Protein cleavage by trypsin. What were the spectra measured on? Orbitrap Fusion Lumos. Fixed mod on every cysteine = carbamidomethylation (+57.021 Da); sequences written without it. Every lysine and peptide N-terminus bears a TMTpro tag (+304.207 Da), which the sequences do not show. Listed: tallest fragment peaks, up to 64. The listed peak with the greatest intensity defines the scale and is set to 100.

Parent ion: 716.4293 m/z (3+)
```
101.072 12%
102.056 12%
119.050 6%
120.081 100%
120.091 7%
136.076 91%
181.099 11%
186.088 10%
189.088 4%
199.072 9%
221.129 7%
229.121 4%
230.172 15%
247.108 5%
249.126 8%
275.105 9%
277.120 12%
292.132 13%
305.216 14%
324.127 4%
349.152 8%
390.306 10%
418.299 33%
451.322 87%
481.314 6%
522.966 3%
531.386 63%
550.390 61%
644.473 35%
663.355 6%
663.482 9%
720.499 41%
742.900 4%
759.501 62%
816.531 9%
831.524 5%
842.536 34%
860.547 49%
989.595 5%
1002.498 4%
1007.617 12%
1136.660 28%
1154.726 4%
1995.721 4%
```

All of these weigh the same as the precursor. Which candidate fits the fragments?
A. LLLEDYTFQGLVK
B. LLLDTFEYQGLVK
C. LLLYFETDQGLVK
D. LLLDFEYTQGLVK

Option B: LLLDTFEYQGLVK. Matching b and y ions: 7 for A, 11 for B, 7 for C and 8 for D.

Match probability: 0.99
Fragment annotation: Q immonium 101.072, E immonium 102.056, F immonium 120.081, Y immonium 136.076, int(QG) 186.088, int(TF-CO) 221.129, int(LD) 229.121, int(TF) 249.126, int(FE) 277.120, int(YQ) 292.132, intact tag 305.216, int(YQG) 349.152, a(1) 390.306, b(1) 418.299, y(1) 451.322, b(2) 531.386, y(2) 550.390, b(3) 644.473, y(3) 663.482, y(4) 720.499, b(4) 759.501, y(5)-NH3 831.524, b(5)-H2O 842.536, b(5) 860.547, b(6)-H2O 989.595, b(6) 1007.617, b(7) 1136.660